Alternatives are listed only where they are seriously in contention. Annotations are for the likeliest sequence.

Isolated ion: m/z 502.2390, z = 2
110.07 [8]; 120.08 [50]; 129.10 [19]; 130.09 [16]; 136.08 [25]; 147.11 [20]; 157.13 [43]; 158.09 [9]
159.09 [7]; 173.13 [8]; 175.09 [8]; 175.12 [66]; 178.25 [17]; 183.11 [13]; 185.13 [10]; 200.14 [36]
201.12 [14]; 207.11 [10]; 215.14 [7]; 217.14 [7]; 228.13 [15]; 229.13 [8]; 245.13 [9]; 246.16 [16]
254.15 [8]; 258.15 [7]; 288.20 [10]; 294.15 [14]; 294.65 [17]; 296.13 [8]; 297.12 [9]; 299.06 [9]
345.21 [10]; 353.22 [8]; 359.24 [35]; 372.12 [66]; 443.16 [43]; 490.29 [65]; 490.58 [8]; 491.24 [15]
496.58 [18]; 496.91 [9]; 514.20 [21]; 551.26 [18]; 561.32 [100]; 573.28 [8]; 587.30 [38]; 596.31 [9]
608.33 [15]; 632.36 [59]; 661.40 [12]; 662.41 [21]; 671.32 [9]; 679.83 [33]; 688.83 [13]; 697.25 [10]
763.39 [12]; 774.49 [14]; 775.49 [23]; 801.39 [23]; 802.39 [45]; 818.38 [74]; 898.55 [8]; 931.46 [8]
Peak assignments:
* 175.12 = y1 +R
* 246.16 = y2 +A
* 359.24 = y3 +L
* 490.29 = y4 +M
* 561.32 = y5 +A
* 632.36 = y6 +A
* 763.39 = y7 +M
* 372.12 = b3 +(-17.03)-QEM
* 443.16 = b4 +A
* 514.20 = b5 +A
* 158.09 = y1-NH3
* 229.13 = y2-NH3
Call: (-17.03)-QEMAAMLAR, high
Modified residues: cyclisation to pyroglutamate on the N-terminus | Error: +0.8 ppm | Share of listed intensity explained: 37% | Bond coverage: 7 of 8 | Observed mass: 1002.463 Da

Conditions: Sample origin: Moorella thermoacetica ATCC 39073. The digestion used trypsin. Spectra were recorded on Orbitrap Fusion Lumos using HCD fragmentation.